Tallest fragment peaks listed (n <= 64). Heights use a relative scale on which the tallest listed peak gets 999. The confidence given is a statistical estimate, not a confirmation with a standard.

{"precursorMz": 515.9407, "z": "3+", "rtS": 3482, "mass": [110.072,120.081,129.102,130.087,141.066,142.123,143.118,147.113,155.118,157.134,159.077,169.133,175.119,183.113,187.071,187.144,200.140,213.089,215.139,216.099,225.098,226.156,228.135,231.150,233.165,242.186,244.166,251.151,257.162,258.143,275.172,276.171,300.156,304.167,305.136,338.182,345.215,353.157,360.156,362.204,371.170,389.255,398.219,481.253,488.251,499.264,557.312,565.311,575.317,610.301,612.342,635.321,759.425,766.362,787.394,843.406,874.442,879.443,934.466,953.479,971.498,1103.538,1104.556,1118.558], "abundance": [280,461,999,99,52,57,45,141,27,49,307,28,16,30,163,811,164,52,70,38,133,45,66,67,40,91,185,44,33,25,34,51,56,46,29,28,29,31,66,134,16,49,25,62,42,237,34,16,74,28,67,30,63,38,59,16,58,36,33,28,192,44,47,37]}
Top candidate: DAIKFPDFIHSQK
Chance of being right: 0.99
Chemical formula: C72H108N18O20; Monoisotopic mass: 1544.7987 Da; Mass error: +1.0 ppm; Share of listed intensity explained: 67%; Bond coverage: 11 of 12; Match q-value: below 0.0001; Precursor neutral mass: 1544.800 Da
Peak annotations: 129.102 [y_1-H2O], 120.081 [Imm-F], 159.077 [a_2], 110.072 [Imm-H], 499.264 [y_4], 971.498 [y_8], 187.071 [b_2], 147.113 [y_1], 362.204 [y_3], 225.098 [internal-HS], 130.087 [y_1-NH3], 242.186 [internal-IK], 575.317 [b_5], 612.342 [y_5], 360.156 [internal-FPD], 481.253 [y_4-H2O], 787.394 [b_7], 874.442 [y_7], 300.156 [b_3], 213.089 [internal-PD], 276.171 [internal-KF], 389.255 [internal-IKF], 251.151 [internal-IH], 488.251 [internal-KFPD], 216.099 [internal-SQ], 1118.558 [y_9], 275.172 [y_2], 557.312 [b_5-H2O], 934.466 [b_8], 257.162 [y_2-H2O], 353.157 [internal-HSQ], 338.182 [internal-IHS], 953.479 [y_8-H2O], 610.301 [internal-PDFIH], 258.143 [y_2-NH3], 398.219 [internal-FIH]

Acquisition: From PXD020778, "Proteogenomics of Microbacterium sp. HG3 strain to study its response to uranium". Sample: Microbacterium sp. Recorded for this sample: strain: HG3. Protease for the digest: trypsin. Instrument = Q Exactive HF.